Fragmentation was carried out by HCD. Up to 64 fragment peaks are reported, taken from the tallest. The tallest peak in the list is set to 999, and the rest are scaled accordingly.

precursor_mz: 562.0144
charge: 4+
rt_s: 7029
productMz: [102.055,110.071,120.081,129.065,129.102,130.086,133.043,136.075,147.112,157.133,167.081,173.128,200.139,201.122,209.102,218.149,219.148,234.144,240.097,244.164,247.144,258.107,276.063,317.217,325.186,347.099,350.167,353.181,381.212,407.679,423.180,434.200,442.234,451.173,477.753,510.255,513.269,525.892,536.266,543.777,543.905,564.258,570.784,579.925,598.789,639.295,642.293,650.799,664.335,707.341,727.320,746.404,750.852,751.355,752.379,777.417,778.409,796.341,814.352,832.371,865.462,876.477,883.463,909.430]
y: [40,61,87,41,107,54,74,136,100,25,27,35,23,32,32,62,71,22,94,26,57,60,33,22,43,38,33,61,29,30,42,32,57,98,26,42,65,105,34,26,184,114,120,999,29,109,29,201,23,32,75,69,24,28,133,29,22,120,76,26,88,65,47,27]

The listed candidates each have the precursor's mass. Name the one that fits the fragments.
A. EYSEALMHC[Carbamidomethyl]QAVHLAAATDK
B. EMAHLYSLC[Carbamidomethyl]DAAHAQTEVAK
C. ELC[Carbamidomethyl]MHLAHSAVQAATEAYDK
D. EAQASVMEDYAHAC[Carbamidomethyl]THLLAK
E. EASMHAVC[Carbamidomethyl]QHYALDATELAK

B = EMAHLYSLC[Carbamidomethyl]DAAHAQTEVAK. b and y ions matched to peaks: 1 for A, 14 for B, 1 for C, 3 for D and 2 for E.

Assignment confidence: 99%
Assignments: a1 (102.055); immonium H (110.071); y1-H2O (129.102); y1-NH3 (130.086); immonium C(cam) (133.043); immonium Y (136.075); y1 (147.112); y2-H2O (200.139); y2-NH3 (201.122); y2 (218.149); int. DAA (258.107); y3 (317.217); int. C[Carbamidomethyl]DA (347.099); b7-H2O++ (407.679); y12+++ (434.200); y8++ (442.234); b4-H2O (451.173); y9++ (477.753); y10++ (513.269); b5-H2O (564.258); y11++ (570.784); y12-NH3++ (642.293); y12++ (650.799); y13++ (707.341); b6-H2O (727.320); y7 (746.404); y14++ (750.852); y14++ isotope (751.355); b7-H2O (814.352); b7 (832.371); y8 (883.463)